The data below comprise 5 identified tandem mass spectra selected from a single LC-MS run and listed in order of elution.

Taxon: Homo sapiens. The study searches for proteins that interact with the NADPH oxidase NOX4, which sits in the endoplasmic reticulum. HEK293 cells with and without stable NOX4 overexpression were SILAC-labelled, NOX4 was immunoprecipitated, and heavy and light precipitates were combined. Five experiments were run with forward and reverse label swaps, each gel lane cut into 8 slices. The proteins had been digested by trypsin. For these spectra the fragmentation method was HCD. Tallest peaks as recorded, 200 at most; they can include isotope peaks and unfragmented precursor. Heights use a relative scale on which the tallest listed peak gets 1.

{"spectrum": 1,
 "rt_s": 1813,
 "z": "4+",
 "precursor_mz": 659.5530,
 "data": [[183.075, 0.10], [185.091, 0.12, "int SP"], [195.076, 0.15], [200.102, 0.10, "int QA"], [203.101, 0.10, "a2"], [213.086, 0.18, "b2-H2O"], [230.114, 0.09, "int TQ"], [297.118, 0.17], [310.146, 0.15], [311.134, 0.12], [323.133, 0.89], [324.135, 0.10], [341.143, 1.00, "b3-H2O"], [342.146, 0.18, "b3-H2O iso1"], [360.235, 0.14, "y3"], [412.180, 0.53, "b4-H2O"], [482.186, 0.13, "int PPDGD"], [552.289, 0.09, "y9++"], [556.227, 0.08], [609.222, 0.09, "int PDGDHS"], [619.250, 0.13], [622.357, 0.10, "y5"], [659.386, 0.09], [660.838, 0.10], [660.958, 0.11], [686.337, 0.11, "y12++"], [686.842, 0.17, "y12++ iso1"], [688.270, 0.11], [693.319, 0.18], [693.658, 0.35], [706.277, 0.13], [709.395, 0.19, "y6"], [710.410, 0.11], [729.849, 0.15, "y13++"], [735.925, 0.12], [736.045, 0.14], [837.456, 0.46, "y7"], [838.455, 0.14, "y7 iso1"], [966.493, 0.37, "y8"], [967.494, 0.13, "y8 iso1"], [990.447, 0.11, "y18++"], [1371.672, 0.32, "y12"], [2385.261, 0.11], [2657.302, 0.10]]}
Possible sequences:
1) ETQAQPPDGDHSPGNHEQSYVGKR at M+1	fairly high
Modified residues: none | Intensity explained: 58% | Measured neutral mass: 2634.183 Da (M+1 peak)

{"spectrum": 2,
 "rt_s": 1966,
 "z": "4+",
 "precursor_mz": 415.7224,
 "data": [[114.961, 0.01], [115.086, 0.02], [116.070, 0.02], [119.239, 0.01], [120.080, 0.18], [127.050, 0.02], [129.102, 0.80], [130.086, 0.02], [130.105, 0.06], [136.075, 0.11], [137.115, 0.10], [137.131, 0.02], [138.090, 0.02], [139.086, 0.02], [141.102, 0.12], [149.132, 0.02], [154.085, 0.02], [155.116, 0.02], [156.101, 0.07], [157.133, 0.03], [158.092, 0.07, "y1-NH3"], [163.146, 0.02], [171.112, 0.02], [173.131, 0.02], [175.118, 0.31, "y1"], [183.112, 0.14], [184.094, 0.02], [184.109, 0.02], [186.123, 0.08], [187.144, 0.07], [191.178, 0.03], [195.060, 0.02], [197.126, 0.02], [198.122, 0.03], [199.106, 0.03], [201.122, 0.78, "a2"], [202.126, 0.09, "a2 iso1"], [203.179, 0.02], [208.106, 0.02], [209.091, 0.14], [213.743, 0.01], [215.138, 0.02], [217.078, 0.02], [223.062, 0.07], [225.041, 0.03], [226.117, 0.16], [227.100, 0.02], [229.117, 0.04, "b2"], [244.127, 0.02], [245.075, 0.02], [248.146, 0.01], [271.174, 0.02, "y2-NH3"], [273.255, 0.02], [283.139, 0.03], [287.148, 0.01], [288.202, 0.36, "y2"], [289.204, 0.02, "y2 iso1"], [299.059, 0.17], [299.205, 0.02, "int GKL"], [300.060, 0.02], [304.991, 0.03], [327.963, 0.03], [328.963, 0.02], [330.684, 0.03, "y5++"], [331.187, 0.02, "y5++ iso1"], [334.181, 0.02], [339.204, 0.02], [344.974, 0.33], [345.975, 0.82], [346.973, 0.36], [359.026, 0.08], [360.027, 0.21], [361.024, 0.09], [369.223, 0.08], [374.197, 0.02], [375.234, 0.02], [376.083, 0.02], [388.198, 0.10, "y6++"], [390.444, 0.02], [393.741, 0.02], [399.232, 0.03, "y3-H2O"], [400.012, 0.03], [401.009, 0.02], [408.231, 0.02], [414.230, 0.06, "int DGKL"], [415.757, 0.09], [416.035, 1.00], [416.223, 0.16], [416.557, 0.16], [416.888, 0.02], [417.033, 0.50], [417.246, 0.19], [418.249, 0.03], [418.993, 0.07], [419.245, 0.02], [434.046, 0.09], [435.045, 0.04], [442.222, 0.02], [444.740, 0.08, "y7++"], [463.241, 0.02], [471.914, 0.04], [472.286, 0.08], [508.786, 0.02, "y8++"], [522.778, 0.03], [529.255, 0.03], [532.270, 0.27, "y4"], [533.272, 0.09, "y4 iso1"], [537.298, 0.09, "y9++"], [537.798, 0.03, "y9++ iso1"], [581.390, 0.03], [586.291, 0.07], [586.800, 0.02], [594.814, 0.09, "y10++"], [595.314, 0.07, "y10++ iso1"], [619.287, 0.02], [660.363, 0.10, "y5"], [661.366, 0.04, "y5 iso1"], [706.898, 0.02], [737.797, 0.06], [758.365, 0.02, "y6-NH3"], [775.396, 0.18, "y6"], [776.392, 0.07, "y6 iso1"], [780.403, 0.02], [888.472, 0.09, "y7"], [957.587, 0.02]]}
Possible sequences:
1) DLNKDGKLDKDEIR at M+1	fairly high
Modified residues: none | Intensity explained: 28% | Measured neutral mass: 1658.860 Da (M+1 peak)

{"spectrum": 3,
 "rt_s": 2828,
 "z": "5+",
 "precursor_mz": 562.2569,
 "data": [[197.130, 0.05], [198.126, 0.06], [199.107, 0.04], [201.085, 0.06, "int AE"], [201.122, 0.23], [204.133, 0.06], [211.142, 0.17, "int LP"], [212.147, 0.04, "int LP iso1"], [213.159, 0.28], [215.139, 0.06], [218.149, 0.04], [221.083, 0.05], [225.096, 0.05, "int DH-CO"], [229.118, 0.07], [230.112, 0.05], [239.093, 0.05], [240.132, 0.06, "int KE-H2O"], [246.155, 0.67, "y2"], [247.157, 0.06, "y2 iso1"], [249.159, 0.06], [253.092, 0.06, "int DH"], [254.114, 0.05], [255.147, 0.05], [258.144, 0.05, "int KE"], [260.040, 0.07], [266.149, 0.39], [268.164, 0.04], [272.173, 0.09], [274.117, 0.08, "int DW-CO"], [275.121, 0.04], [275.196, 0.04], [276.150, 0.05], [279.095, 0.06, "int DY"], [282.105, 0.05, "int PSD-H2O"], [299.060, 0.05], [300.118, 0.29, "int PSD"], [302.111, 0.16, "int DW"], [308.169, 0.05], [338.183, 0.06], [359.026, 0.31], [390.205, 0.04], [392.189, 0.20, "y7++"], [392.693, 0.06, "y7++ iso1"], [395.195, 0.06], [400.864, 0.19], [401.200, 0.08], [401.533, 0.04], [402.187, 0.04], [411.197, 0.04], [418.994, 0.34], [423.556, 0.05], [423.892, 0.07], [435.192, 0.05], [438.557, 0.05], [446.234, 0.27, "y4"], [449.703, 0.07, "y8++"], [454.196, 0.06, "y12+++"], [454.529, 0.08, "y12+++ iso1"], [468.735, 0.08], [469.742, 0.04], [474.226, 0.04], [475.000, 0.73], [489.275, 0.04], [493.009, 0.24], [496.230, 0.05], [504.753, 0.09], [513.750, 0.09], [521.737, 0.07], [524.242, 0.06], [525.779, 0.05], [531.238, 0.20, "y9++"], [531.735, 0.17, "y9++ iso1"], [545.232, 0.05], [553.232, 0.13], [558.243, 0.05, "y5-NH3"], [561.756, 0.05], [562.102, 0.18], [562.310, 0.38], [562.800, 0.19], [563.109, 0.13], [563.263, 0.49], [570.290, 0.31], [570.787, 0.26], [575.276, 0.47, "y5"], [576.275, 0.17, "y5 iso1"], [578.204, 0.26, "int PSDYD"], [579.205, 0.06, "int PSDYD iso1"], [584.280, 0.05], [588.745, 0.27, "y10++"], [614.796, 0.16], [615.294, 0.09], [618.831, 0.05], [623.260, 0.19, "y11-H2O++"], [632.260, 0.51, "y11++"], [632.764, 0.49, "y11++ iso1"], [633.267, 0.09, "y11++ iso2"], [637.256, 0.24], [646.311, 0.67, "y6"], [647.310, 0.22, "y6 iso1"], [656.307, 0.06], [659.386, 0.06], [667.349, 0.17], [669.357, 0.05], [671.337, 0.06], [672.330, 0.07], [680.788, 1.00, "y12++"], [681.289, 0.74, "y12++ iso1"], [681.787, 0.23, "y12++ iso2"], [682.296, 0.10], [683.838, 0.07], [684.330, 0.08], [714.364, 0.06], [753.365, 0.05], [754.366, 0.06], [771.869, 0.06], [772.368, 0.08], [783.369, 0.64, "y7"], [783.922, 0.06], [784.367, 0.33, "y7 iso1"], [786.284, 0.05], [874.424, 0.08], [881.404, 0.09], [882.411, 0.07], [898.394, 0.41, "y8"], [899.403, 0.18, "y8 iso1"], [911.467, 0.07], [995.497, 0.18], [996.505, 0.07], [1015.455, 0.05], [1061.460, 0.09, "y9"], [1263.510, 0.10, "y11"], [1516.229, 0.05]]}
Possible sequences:
1) [+42.0106]-M[+15.9949]DKEETKDWILPSDYDHAEAEAR	fairly high
Modified residues: acetylation on the N-terminus and oxidation on M1 | Intensity explained: 51% | Measured neutral mass: 2806.248 Da

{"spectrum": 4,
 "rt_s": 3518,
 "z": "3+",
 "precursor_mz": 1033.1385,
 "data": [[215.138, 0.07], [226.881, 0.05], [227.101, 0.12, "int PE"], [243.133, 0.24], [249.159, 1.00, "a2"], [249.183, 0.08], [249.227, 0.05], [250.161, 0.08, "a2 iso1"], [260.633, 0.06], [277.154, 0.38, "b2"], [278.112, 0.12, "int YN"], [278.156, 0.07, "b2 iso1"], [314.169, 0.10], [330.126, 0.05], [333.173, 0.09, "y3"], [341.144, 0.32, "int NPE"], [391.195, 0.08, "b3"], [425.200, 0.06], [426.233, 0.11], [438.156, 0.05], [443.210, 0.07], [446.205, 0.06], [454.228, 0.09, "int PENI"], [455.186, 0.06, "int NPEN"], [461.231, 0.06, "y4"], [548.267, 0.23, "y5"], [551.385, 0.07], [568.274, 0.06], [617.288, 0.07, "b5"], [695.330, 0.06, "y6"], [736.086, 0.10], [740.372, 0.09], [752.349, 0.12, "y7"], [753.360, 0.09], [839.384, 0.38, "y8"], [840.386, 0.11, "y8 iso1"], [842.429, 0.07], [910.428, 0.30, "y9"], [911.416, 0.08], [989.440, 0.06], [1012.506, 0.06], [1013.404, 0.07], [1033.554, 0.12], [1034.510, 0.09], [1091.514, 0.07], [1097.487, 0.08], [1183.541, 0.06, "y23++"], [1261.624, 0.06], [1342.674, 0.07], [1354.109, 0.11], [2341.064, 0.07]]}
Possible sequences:
1) LYNPENIYLSEHGGGAGNNWASGFSQGEK at M+1	fairly high
Modified residues: none | Intensity explained: 61% | Measured neutral mass: 3096.394 Da (M+1 peak)

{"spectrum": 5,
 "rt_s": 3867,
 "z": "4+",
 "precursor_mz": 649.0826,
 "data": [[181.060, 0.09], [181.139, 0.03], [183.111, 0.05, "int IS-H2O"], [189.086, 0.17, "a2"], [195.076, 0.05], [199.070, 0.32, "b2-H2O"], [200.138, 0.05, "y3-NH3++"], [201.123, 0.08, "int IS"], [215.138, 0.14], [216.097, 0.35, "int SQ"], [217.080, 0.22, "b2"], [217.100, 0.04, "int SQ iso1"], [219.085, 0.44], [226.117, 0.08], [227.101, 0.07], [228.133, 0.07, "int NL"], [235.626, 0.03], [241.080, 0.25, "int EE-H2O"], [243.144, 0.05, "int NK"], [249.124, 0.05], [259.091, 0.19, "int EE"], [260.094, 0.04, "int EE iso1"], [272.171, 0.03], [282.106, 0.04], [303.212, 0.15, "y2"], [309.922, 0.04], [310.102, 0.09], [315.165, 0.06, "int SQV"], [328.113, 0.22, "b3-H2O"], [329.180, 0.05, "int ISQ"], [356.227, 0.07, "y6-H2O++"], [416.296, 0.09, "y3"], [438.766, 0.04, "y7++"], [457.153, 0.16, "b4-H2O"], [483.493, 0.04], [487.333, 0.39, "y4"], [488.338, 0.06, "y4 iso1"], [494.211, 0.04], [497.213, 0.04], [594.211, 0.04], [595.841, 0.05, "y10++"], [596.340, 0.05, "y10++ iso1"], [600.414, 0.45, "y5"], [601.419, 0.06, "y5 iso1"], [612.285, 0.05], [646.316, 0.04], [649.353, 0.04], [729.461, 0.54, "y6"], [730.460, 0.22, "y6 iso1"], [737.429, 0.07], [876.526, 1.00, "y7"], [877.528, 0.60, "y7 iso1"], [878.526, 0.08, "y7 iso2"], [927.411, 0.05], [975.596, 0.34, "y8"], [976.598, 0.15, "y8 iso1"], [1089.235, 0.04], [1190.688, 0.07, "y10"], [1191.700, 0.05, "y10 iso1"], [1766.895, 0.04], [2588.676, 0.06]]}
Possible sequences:
1) ESEEENLNKSEISQVFEIALKR at M+1	fairly high
Modified residues: none | Intensity explained: 80% | Measured neutral mass: 2592.301 Da (M+1 peak)